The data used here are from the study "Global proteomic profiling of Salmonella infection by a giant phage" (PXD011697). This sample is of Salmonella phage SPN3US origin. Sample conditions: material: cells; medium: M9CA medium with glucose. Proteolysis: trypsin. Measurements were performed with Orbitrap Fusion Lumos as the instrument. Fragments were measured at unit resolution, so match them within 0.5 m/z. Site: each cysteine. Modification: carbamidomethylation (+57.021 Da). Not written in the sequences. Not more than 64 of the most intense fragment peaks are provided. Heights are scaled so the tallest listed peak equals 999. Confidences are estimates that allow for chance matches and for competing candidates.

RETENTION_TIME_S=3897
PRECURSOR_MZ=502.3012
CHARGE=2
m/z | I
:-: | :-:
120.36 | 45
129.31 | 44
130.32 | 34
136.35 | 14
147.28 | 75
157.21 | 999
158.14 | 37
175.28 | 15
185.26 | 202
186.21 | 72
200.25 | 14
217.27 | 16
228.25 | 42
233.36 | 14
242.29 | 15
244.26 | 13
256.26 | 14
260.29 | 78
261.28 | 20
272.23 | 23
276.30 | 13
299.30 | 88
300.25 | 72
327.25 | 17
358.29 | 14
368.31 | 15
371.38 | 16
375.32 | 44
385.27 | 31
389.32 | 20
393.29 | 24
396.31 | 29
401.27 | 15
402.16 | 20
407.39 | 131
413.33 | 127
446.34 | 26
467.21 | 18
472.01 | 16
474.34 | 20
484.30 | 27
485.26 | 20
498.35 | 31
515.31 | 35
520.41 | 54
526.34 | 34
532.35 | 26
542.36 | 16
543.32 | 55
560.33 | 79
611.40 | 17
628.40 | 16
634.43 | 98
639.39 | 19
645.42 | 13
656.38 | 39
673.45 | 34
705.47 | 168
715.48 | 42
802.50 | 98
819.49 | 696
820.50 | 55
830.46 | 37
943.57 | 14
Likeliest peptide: AINANLFLK
How sure: very strong
Competing matches: nothing close
Molecular formula: C47H78N12O12 | Calculated monoisotopic mass: 1002.5862 Da | Bond coverage: 7 of 8 | Source protein: Uncharacterized protein (SPN3US_0032, G5DEC5) | Protein positions: 86-94 | Taxon: Salmonella phage | Measured neutral mass: 1002.588 Da
Ion assignments:
157.21: a2
819.49: y7
185.26: b2
705.47: y6
407.39: y3
802.50: y7-NH3
634.43: y5
299.30: b3
260.29: y2
147.28: y1
820.50: y7 isotope
520.41: y4
484.30: b5
389.32: y3-H2O